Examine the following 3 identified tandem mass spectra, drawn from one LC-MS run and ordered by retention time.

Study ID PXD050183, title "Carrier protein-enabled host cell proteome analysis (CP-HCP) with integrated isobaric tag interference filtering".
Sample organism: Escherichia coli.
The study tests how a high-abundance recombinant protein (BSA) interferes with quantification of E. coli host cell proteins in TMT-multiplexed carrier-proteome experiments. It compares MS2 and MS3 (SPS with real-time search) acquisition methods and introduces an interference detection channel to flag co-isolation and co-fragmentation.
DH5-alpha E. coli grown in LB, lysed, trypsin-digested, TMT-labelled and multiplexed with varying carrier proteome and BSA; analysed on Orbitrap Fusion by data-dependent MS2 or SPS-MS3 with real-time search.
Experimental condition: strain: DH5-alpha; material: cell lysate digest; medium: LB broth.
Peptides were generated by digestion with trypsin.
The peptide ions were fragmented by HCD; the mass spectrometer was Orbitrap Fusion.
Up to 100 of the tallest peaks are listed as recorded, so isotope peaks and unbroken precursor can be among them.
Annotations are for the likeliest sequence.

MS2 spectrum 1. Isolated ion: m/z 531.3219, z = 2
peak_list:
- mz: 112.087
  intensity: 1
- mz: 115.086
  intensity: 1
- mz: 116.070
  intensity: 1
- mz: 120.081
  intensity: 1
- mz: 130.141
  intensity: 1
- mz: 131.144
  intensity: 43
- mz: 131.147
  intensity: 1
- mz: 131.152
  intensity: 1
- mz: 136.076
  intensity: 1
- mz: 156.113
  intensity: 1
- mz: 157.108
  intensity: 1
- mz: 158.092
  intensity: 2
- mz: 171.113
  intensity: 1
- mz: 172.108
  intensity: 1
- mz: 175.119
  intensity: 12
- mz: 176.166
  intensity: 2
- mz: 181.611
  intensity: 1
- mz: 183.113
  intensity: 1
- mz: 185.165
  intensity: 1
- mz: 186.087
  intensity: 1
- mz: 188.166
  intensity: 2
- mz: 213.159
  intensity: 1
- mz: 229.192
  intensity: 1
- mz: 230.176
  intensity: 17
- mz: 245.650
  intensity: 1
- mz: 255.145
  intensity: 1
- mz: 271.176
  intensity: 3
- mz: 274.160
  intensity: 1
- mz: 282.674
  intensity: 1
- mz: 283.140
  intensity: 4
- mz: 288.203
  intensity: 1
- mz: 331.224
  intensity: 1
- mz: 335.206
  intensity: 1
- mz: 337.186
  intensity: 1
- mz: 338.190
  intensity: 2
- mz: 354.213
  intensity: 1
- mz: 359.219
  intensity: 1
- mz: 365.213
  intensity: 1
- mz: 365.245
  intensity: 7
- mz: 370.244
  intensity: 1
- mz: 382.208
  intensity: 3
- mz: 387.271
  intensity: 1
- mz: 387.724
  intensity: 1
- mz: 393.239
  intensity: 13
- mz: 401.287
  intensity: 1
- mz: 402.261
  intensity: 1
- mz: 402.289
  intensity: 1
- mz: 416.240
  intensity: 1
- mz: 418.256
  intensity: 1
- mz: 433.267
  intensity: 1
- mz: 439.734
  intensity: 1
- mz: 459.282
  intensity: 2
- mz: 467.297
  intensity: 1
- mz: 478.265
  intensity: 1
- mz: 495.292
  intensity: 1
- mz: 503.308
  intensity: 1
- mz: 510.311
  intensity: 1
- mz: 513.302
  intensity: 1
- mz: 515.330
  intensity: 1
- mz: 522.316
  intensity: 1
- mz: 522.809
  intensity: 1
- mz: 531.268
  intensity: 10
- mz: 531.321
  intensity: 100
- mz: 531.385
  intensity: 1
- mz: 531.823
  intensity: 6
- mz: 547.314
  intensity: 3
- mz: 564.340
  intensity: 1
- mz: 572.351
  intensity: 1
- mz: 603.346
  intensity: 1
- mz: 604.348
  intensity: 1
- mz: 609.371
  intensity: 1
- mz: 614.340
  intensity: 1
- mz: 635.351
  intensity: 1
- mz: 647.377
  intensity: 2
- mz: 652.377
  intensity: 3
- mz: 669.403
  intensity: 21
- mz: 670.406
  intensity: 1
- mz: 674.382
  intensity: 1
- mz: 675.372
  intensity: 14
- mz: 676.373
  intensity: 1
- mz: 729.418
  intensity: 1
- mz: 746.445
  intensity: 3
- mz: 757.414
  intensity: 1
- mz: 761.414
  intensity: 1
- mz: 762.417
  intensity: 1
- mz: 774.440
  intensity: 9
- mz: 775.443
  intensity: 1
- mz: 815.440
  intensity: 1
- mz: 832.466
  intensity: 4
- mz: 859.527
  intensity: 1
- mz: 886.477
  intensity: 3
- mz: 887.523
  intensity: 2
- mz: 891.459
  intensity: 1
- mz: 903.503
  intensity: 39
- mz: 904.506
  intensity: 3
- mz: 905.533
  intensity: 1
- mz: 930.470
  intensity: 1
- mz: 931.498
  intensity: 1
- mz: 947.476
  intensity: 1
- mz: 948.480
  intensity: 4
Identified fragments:
mz,ion
531.321,precursor++
131.144,reporter ion
669.403,y6+
675.372,b4+
175.119,y1+
774.440,b5+
531.823,precursor++ isotope
283.140,int(PGQ)
271.176,y2-NH3+
652.377,y6-NH3+
382.208,int(PGQV)
887.523,b6+
158.092,y1-NH3+
572.351,y5+
288.203,y2+
495.292,int(PGQVL)
670.406,y6+ isotope
130.141,reporter ion
136.076,imm. Y
522.316,precursor-H2O++
335.206,y6++
131.147,reporter ion
859.527,a6+
757.414,b5-NH3+
387.271,y3+
112.087,imm. R-NH3
522.809,precursor-NH3++
185.165,int(VL-CO)
370.244,y3-NH3+
157.108,y1-H2O+
213.159,int(VL)
775.443,b5+ isotope
676.373,b4+ isotope
515.330,y4+
186.087,int(GQ)
Proposed peptides:
  [TMT6plex]-YPGQVLR (prob. 99%)
Modifications: a TMT 6/10/11-plex tag on the N-terminus; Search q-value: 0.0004; Peptide ends: one end was not made by the enzyme

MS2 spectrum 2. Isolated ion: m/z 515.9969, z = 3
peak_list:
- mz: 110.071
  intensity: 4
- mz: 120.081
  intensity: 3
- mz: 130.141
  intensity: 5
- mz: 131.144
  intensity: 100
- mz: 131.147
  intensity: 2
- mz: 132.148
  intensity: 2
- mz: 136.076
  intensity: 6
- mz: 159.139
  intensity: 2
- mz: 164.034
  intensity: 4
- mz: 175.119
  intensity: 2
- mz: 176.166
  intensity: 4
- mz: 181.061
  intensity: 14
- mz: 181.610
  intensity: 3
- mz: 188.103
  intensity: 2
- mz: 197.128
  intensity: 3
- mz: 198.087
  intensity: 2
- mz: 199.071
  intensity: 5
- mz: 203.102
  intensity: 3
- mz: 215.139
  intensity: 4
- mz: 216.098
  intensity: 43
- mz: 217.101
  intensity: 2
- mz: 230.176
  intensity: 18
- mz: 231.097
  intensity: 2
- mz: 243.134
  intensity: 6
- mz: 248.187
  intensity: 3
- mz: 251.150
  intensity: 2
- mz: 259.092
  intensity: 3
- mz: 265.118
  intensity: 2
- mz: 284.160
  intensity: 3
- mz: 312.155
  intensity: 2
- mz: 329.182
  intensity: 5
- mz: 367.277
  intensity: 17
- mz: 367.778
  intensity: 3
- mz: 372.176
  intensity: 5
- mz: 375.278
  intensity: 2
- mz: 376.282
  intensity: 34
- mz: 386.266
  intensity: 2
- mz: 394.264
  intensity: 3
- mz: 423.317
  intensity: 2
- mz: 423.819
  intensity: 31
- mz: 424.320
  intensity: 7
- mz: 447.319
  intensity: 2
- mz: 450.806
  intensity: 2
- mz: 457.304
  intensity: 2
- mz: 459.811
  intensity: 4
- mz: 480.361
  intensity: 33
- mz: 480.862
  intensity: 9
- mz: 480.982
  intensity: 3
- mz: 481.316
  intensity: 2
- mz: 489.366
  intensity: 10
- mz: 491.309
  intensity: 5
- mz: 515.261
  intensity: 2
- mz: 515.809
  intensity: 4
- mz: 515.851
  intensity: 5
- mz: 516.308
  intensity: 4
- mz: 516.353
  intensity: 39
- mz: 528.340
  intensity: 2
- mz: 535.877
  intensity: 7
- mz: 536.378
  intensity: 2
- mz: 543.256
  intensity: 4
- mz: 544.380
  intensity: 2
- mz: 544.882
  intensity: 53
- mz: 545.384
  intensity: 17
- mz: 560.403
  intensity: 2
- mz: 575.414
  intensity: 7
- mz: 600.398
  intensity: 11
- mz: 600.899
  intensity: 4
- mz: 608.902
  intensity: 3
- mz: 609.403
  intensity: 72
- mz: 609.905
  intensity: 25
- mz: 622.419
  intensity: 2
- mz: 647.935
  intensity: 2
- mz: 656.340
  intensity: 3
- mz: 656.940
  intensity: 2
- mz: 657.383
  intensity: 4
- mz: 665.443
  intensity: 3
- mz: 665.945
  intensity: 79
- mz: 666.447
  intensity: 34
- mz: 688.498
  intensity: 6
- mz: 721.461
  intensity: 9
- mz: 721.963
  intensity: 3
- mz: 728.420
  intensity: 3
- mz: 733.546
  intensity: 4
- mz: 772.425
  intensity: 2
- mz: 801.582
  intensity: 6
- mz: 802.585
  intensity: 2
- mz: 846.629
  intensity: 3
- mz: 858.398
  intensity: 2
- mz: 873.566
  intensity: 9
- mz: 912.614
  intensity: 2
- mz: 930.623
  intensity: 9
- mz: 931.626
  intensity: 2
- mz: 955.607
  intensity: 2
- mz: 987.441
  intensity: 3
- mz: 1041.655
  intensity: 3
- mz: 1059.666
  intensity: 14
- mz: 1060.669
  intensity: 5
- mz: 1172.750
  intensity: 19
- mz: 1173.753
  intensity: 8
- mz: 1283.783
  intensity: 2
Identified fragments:
mz,ion
131.144,reporter ion
665.945,y7++
609.403,y6++
544.882,y5++
216.098,b2+
376.282,y1+
666.447,y7++ isotope
480.361,y4++
423.819,y3++
609.905,y6++ isotope
545.384,y5++ isotope
367.277,y2++
600.398,y6-H2O++
480.862,y4++ isotope
721.461,y8-NH3++
424.320,y3++ isotope
535.877,y5-H2O++
199.071,b2-NH3+
130.141,reporter ion
329.182,b3+
600.899,y6-H2O++ isotope
733.546,y2+
721.963,y8-NH3++ isotope
367.778,y2++ isotope
846.629,y3+
198.087,b2-H2O+
188.103,a2+
536.378,y5-H2O++ isotope
132.148,reporter ion isotope
217.101,b2+ isotope
312.155,b3-NH3+
656.940,y7-H2O++
131.147,reporter ion
Proposed peptides:
  SQLEEIIK[TMT6plex]K[TMT6plex] (prob. 99%)
Modifications: a TMT 6/10/11-plex tag on K8 and a TMT 6/10/11-plex tag on K9; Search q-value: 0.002

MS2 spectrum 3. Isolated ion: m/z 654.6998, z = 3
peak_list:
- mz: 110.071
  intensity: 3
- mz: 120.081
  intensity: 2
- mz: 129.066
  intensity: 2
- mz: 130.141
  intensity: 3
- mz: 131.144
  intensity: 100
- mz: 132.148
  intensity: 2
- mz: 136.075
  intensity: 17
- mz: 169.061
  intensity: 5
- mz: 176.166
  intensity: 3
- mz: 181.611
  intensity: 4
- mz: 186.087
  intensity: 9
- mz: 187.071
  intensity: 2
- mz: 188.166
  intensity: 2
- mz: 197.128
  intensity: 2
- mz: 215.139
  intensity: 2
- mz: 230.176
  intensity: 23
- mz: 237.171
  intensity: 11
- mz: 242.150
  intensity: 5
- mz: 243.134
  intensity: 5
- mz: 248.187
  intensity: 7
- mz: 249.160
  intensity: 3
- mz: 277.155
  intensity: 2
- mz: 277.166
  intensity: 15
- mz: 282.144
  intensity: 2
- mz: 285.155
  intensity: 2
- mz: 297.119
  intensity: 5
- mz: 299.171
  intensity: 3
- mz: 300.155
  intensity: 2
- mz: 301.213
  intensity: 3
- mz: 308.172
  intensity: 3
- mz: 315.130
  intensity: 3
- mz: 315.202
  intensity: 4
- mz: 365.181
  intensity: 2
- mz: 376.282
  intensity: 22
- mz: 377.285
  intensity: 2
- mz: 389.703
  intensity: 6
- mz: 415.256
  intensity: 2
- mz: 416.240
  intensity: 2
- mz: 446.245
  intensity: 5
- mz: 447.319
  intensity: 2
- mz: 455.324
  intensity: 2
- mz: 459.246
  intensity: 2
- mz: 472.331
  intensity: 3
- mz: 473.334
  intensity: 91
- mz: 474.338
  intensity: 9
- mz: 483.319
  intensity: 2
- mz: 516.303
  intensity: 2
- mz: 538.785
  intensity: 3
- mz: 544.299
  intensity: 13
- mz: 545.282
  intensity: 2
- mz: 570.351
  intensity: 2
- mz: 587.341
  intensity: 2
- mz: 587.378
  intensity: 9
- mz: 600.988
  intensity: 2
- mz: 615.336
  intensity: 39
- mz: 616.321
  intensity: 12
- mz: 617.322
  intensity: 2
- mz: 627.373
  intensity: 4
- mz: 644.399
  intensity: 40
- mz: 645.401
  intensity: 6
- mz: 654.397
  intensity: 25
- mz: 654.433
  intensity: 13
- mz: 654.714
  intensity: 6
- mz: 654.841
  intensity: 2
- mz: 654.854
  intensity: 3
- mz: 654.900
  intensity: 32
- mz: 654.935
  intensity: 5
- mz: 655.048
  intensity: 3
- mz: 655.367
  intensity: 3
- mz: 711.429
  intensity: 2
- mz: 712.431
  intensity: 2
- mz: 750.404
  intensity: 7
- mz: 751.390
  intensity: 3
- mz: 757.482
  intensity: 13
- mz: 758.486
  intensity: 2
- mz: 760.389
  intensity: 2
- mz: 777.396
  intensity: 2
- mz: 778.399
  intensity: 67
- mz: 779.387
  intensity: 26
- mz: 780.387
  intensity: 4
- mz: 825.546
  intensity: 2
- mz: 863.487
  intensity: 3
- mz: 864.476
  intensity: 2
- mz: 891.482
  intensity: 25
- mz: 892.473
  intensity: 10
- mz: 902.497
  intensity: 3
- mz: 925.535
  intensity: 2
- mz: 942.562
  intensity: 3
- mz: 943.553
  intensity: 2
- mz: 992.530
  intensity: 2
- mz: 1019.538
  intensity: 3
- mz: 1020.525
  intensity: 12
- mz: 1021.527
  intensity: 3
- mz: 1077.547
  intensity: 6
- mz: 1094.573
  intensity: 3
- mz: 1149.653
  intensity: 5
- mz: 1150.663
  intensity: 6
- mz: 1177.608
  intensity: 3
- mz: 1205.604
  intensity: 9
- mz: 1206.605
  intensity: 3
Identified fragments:
mz,ion
131.144,reporter ion
473.334,y2+
778.399,b5+
644.399,y4+
615.336,b4+
891.482,b6+
376.282,y1+
136.075,imm. Y
757.482,y5+
544.299,b3+
1020.525,b7+
237.171,y2++
186.087,int(GQ)
587.378,y3+
1205.604,b9+
474.338,y2+ isotope
750.404,a5+
645.401,y4+ isotope
1077.547,b8+
242.150,int(QL)
627.373,y4-NH3+
130.141,reporter ion
863.487,a6+
1021.527,b7+ isotope
1206.605,b9+ isotope
942.562,y7+
301.213,b1+
1177.608,a9+
249.160,int(YL-CO)
455.324,y2-H2O+
516.303,a3+
587.341,a4+
415.256,b2+
132.148,reporter ion isotope
277.155,int(YL)
377.285,y1+ isotope
758.486,y5+ isotope
925.535,y7-NH3+
992.530,a7+
187.071,int(Q[Deamidated]G)
760.389,b5-H2O+
570.351,y3-NH3+
Proposed peptides:
  [TMT6plex]-ANEAYLQ[Deamidated]GQLGNPK[TMT6plex] (prob. 90%)
  [TMT6plex]-ANEAYLQGQ[Deamidated]LGNPK[TMT6plex] (prob. 5%)
Modifications: a TMT 6/10/11-plex tag on the N-terminus, deamidation on Q7 and a TMT 6/10/11-plex tag on K14; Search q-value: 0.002